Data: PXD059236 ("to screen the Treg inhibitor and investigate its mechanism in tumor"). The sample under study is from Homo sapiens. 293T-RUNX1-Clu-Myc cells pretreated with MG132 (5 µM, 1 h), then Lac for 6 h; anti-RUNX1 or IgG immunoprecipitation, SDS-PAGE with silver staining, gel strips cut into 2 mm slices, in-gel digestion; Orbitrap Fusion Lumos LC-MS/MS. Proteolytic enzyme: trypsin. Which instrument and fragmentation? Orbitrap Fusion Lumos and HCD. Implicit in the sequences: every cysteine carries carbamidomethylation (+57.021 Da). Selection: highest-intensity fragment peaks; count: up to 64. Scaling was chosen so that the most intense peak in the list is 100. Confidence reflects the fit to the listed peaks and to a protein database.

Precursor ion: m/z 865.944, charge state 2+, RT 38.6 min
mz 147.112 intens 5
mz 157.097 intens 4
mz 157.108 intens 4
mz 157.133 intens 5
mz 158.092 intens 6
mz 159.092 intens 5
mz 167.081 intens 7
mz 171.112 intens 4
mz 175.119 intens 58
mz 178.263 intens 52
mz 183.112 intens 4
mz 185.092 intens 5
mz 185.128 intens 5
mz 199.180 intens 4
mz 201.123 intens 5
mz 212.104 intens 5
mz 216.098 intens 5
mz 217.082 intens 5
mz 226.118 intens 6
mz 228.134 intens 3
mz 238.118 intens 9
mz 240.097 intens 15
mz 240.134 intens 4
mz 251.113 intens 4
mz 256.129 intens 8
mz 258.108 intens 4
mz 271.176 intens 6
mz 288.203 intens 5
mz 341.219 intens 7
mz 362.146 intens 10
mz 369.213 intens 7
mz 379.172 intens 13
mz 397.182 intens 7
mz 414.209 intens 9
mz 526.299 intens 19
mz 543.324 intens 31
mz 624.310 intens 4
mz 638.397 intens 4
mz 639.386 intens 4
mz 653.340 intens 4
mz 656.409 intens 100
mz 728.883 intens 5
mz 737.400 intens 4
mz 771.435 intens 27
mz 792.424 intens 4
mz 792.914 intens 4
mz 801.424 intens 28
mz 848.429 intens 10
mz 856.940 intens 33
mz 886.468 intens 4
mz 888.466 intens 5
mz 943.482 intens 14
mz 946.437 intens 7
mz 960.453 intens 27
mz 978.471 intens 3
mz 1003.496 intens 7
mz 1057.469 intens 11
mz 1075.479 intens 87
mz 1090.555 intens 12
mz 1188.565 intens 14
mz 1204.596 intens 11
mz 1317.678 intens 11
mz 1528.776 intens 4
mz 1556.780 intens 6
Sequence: EQRLNFGDDIPSALR (firm)
Modified residues: none
Backbone bonds with an ion: 12 of 14
Taxon: Homo sapiens
Precursor neutral mass: 1729.873 Da
What each peak is: 175.12 y1+; 288.20 y2+; 543.32 y5+; 656.41 y6+; 771.44 y7+; 886.47 y8+; 943.48 y9+; 1090.56 y10+; 1204.60 y11+; 1317.68 y12+; 737.40 y13++; 801.42 y14++; 258.11 b2+; 414.21 b3+; 960.45 b8+; 1075.48 b9+; 1188.57 b10+; 1556.78 b14+; 157.11 y1-H2O+; 158.09 y1-NH3+; 271.18 y2-NH3+; 526.30 y5-NH3+; 638.40 y6-H2O+; 639.39 y6-NH3+; 728.88 y13-NH3++; 792.42 y14-H2O++; 792.91 y14-NH3++; 240.10 b2-H2O+; 397.18 b3-NH3+; 624.31 b5-NH3+; 1057.47 b9-H2O+; 1528.78 a14+; 856.94 p-H2O++; 157.10 internal PS-CO; 157.13 internal AL-CO; 167.08 internal PS-H2O; 185.09 internal PS; 185.13 internal AL; 228.13 internal LN; 238.12 internal PSA-H2O; 256.13 internal PSA; 369.21 internal IPSA